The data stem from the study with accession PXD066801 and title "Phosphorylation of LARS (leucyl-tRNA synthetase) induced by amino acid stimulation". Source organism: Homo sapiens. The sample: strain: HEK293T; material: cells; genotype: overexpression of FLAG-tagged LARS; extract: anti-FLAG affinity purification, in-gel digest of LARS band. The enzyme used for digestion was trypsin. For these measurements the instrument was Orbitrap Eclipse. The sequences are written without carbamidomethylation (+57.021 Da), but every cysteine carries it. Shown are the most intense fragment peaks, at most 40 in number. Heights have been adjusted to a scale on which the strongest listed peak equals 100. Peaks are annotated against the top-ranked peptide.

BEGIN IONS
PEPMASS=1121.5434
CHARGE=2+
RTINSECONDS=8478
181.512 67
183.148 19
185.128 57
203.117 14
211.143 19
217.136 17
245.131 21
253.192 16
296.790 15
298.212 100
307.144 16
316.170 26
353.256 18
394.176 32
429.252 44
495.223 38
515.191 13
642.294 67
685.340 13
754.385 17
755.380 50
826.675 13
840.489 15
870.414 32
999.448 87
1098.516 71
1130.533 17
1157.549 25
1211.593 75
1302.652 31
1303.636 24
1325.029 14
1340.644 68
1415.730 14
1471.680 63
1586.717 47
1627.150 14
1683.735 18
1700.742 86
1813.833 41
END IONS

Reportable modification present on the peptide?
The answer is no.

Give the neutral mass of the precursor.
In daltons, 2241.072, from (m/z − 1.00728) × 2.

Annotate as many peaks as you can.
b2 185.13
int. LM-28 217.14
int. LM 245.13
b3 298.21
y2 307.14
int. ALM 316.17
y3 394.18
b4 429.25
y4 495.22
y5 642.29
b7-17 754.39
y6 755.38
y7 870.41
y8 999.45
y9 1098.52
y10 1211.59
y11 1340.64
y12 1471.68
y13 1586.72
y14-17 1683.74
y14 1700.74
y15 1813.83

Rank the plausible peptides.
LALMLNDMELVEDIFTSCK 99%

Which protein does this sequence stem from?
26S proteasome non-ATPase regulatory subunit 2 (PSMD2, Q13200), residues 268 to 286.

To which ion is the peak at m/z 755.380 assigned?
m/z 755.380 is assigned as y6, that is, the last 6 residues (IFTSCK), charge 1+.

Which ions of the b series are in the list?
b2, b3 and b4.

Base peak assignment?
Peak at m/z 298.212, assigned b3: the first 3 residues (LAL), charge 1+.